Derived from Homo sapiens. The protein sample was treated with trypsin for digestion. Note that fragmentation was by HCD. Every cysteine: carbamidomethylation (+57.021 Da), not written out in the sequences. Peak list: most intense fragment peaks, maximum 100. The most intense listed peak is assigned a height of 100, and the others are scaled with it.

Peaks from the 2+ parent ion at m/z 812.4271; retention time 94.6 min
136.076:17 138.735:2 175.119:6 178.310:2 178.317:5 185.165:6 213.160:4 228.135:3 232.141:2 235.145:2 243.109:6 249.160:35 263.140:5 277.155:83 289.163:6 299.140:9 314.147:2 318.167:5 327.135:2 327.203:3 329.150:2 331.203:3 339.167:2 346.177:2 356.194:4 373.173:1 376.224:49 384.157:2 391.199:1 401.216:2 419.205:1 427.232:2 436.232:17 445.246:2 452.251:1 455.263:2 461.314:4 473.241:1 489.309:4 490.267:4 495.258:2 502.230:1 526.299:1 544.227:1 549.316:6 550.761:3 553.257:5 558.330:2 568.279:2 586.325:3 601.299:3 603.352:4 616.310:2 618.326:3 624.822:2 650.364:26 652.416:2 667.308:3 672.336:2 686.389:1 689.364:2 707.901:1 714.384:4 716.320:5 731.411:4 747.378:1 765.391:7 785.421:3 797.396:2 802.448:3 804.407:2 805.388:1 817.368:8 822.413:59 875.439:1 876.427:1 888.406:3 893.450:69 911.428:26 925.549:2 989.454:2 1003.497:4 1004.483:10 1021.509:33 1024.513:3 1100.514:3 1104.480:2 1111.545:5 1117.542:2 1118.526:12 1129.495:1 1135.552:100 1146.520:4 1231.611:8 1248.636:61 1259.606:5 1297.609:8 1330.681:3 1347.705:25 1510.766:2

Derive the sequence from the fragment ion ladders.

The neutral mass of the precursor (m/z 812.4271, 2+) is 1622.840 Da.

From the C-terminus, the y series, with water plus one proton (19.018) as its origin:
y1 175.119: +156.101 = R
y2 289.163: +114.044 = N
y3 436.232: +147.069 = F
y4 549.316: +113.084 = L/I
y5 650.364: +101.048 = T
y6 765.391: +115.027 = D
y7 822.413: +57.022 = G
y8 893.450: +71.037 = A
y9 1021.509: +128.059 = Q
y10 1135.552: +114.043 = N
y11 1248.636: +113.084 = L/I
y12 1347.705: +99.069 = V
y13 1510.766: +163.061 = Y
Between the last y ion and the whole peptide (MH+): 113.08 = L/I

b series from the N-terminal end, starting value H+ (1.007):
b2 277.155: +276.148 = possibly L/I + Y
b3 376.224: +99.069 = V
b4 489.309: +113.085 = L/I
b5 603.352: +114.043 = N
b6 731.411: +128.059 = Q
b7 802.448: +71.037 = A

For the matched peptide, IYVINQAGDTIFNR, the calculated mass is 1622.842 Da. Telling L from I takes more than these masses.

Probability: 99%
Fragment ions:
1135.55	y10
277.16	b2
893.45	y8
1248.64	y11
822.41	y7
376.22	b3
249.16	a2
1021.51	y9
650.36	y5
1347.71	y12
136.08	immonium Y
436.23	y3
1118.53	y10-17
1004.48	y9-17
1231.61	y11-17
765.39	y6
243.11	int. NQ
549.32	y4
185.17	int. VI-28
289.16	y2
175.12	y1
263.14	int. YV
489.31	b4
714.38	b6-17
356.19	int. INQ
1003.50	y9-18
461.31	a4
731.41	b6
603.35	b5
490.27	int. YVIN
213.16	int. VI
327.20	int. VIN
228.14	int. IN
1330.68	y12-17
802.45	b7
785.42	b7-17
586.33	b5-17
314.15	int. NQA
235.15	int. YV-28
427.23	int. INQA
1117.54	y10-18
568.28	y10^2+
455.26	int. VINQ
624.82	y11^2+
1510.77	y13
804.41	y7-18
616.31	y11-17^2+
876.43	y8-17
419.21	y3-17
805.39	y7-17
747.38	y6-18
875.44	y8-18